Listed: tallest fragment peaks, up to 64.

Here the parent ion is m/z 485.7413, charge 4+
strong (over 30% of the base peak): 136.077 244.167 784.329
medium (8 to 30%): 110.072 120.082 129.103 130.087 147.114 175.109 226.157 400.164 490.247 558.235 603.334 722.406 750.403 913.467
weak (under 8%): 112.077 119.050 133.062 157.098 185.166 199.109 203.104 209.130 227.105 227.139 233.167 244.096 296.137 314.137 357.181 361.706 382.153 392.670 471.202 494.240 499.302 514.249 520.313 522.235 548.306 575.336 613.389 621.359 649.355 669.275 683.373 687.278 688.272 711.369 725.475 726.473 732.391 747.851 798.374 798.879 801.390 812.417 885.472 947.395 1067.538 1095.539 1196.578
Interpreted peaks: 147.114 (y1 +K); 244.167 (y2 +P); 801.390 (y7); 514.249 (y9++ +PE); 203.104 (b2 +TT); 490.247 (b4 +MR); 603.334 (b5 +L); 750.403 (b6 +F); 913.467 (b7 +Y); 129.103 (y1-H2O); 130.087 (y1-NH3); 226.157 (y2-H2O); 227.139 (y2-NH3); 732.391 (b6-H2O); 175.109 (a2); 575.336 (a5); 722.406 (a6); 885.472 (a7); 199.109 (internal-PE-CO); 227.105 (internal-PE); 296.137 (internal-SAH); 314.137 (internal-PES); 400.164 (internal-HFD); 471.202 (internal-AHFD); 522.235 (internal-PESAH); 548.306 (internal-MRLF); 110.072 (imm H); 120.082 (imm F); 136.077 (imm Y)
First choice: TTMRLFYPESAHFDPK (almost certain, 99%)
Mods: none; Error: +3.2 ppm; Protein's organism: Homo sapiens; Observed mass: 1938.936 Da

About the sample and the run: The sample under study is from Homo sapiens. Proteolysis was carried out with trypsin. Dissociation method: HCD.